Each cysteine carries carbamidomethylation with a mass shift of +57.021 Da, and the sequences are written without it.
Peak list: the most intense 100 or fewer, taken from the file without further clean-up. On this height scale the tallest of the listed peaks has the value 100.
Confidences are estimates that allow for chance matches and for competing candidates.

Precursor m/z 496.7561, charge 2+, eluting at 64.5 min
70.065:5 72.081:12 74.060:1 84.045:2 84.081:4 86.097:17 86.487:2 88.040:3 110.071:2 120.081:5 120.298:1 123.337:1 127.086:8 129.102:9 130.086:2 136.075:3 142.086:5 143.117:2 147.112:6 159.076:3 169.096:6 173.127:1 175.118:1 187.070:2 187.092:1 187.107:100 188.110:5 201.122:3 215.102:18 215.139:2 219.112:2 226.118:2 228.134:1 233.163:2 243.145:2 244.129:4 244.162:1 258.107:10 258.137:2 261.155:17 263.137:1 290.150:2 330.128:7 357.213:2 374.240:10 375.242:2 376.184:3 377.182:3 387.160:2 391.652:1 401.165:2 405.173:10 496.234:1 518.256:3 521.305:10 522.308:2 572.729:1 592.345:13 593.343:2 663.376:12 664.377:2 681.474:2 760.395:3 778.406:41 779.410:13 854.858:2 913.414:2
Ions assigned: [(147.112, "y1"), (261.155, "y2"), (374.240, "y3"), (521.305, "y4"), (592.345, "y5"), (663.376, "y6"), (778.406, "y7"), (215.102, "b2"), (330.128, "b3"), (401.165, "b4"), (129.102, "y1-H2O"), (130.086, "y1-NH3"), (243.145, "y2-H2O"), (244.129, "y2-NH3"), (357.213, "y3-NH3"), (760.395, "y7-H2O"), (88.040, "a1"), (187.107, "a2"), (159.076, "DA-CO internal"), (187.070, "DA internal"), (219.112, "AF internal"), (228.134, "LN internal"), (258.107, "DAA internal"), (290.150, "AAF internal"), (405.173, "DAAF internal"), (72.081, "Imm-V"), (84.081, "Imm-K-NH3"), (86.097, "Imm-L/I"), (120.081, "Imm-F"), (188.110, "a2 isotope"), (375.242, "y3 isotope"), (522.308, "y4 isotope"), (593.343, "y5 isotope"), (664.377, "y6 isotope"), (779.410, "y7 isotope")]
Possible identities:
* DVDAAFLNK (confidence 99%)
Formula: C44H69N11O15
Backbone bonds with an ion: 7 of 8
Protein match: Keratin, type II cuticular Hb4 (Krt84, Q99M73)
Observed mass: 991.498 Da

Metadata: Experimental condition: strain: C57BL/6J; material: feces; treatment: 20% casein protein diet. The proteins underwent trypsin digestion. The peptide ions were fragmented by HCD; the mass spectrometer was Q Exactive HF.